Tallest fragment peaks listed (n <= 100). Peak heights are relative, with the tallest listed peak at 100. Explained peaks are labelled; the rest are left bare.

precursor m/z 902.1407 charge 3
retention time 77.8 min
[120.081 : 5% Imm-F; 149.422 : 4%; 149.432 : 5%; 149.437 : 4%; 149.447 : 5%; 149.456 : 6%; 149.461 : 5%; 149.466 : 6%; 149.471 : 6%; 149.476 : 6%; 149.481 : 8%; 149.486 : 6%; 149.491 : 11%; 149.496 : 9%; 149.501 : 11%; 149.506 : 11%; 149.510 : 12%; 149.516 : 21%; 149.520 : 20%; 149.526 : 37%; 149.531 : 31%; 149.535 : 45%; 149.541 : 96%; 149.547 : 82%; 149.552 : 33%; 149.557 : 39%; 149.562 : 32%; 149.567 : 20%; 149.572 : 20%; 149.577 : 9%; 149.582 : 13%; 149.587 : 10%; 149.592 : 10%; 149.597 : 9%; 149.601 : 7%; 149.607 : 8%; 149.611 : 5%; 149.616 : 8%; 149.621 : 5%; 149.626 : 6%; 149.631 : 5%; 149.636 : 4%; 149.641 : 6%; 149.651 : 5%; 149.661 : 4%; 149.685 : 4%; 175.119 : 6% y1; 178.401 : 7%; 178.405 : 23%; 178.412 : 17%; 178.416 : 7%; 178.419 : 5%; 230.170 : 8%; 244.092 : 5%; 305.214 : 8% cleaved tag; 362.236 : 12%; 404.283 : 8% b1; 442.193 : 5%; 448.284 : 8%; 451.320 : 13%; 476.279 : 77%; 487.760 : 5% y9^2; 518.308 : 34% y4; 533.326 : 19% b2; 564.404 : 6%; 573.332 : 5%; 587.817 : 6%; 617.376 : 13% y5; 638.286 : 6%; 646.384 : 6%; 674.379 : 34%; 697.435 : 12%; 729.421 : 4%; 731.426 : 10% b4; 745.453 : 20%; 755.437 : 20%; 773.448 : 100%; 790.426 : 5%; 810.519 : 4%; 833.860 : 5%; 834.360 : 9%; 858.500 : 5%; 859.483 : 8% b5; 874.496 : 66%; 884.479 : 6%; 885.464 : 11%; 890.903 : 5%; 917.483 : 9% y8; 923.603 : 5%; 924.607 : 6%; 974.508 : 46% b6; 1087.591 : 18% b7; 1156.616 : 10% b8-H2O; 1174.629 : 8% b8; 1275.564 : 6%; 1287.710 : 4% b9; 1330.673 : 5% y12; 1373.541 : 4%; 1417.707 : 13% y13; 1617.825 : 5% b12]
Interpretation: (tmtpro)-VEPTQDISISDQLGGQDVPVFR [secure, 99%]
Molecular formula: C112[13C]7H191N29[15N]2O40 | Calculated monoisotopic mass: 2703.4040 Da | Precursor mass error: -1.4 ppm | Share of listed intensity explained: 16% | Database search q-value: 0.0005 | Organism: Homo sapiens | Measured neutral mass: 2703.400 Da | Stretches of unproven order: P3-T4, D11-Q12, G15-D17, P19-F21

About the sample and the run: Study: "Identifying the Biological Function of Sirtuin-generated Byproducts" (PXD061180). Organism: Homo sapiens. Sample conditions: strain: HCT116; material: cell lysate; extract: soluble fraction after 48-58 °C heat gradient; multiplexed treatments: water control, O-acetyl-ADP-ribose, ADP-ribose, nicotinamide, NAD, AMP (1 mM each). The proteins had been digested by trypsin. Spectra from Orbitrap Fusion Lumos, fragmentation method HCD.